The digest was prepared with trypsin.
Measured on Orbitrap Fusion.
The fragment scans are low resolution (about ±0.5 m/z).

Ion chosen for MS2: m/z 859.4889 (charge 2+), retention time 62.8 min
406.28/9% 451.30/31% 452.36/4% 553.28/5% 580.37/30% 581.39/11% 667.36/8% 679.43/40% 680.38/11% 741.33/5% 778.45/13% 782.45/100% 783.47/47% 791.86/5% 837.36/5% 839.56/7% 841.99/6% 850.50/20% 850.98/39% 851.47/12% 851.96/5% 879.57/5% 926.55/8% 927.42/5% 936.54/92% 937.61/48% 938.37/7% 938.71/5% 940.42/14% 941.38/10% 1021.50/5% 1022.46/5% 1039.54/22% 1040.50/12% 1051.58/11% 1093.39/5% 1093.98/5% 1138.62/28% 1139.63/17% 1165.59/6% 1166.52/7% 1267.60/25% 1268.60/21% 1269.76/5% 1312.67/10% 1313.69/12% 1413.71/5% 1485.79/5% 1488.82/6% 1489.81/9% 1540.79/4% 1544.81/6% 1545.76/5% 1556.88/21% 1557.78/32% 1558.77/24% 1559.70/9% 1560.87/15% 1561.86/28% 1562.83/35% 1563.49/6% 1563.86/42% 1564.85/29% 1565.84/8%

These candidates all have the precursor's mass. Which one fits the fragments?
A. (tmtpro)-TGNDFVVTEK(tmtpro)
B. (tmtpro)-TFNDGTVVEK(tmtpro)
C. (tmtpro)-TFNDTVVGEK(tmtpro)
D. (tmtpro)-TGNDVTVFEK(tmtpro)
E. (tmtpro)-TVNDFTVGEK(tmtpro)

(tmtpro)-TFNDGTVVEK(tmtpro), choice B. Count the b and y ions that match: 9 for A, 18 for B, 12 for C, 8 for D and 7 for E.

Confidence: secure
Matched peaks: 406.28: b(1) | 451.30: y(1) | 452.36: y(1) M+1 | 553.28: b(2) | 580.37: y(2) | 581.39: y(2) M+1 | 667.36: b(3) | 679.43: y(3) | 680.38: y(3) M+1 | 778.45: y(4) | 782.45: b(4) | 783.47: b(4) M+1 | 839.56: b(5) | 850.50: prec-H2O 2+ | 879.57: y(5) | 936.54: y(6) | 937.61: y(6) M+1 | 940.42: b(6) | 941.38: b(6) M+1 | 1021.50: b(7)-H2O | 1022.46: b(7)-NH3 | 1039.54: b(7) | 1040.50: b(7) M+1 | 1051.58: y(7) | 1138.62: b(8) | 1139.63: b(8) M+1 | 1165.59: y(8) | 1267.60: b(9) | 1268.60: b(9) M+1 | 1312.67: y(9)